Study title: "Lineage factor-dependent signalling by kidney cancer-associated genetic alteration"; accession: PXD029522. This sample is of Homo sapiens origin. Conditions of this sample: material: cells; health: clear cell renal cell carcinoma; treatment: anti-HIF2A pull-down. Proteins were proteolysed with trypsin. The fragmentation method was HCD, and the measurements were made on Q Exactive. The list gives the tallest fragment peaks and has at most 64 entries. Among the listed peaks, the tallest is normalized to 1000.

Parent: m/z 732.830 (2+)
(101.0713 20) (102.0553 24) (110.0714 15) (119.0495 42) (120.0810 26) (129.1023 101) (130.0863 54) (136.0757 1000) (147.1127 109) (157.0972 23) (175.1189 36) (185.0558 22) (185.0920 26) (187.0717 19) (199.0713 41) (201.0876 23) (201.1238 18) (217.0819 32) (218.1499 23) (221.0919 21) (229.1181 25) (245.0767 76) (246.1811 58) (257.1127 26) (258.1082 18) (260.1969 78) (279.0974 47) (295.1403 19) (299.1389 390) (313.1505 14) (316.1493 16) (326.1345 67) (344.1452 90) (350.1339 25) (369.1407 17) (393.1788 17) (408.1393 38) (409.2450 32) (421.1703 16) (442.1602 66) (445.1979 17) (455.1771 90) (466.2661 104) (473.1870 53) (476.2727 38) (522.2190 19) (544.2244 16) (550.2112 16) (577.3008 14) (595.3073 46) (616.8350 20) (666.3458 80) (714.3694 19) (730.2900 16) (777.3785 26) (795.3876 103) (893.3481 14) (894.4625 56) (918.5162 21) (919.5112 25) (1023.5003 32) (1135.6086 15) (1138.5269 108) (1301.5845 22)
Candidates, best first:
1) YYDEVEAEGYVK	99%
Modifications: none
Calculated mass: 1463.6456 Da
Share of listed intensity explained: 79%
Bond coverage: 11 of 11
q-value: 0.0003
Organism: Homo sapiens
Stretches of unproven order: none
Annotated peaks:
147.11,y(1)
246.18,y(2)
409.25,y(3)
466.27,y(4)
595.31,y(5)
666.35,y(6)
795.39,y(7)
894.46,y(8)
1023.50,y(9)
1138.53,y(10)
1301.58,y(11)
442.16,b(3)
129.10,y(1)-H2O
130.09,y(1)-NH3
577.30,y(5)-H2O
777.38,y(7)-H2O
299.14,a(2)
187.07,int(EG)
201.09,int(EA)
201.12,int(EV-CO)
217.08,int(DE-CO)
221.09,int(GY)
229.12,int(EV)
245.08,int(DE)
258.11,int(AEG)
279.10,int(YD)
326.13,int(DEV-H2O)
344.15,int(DEV)
350.13,int(EGY)
408.14,int(YDE)
421.17,int(AEGY)
473.19,int(DEVE)
102.06,imm. E
136.08,imm. Y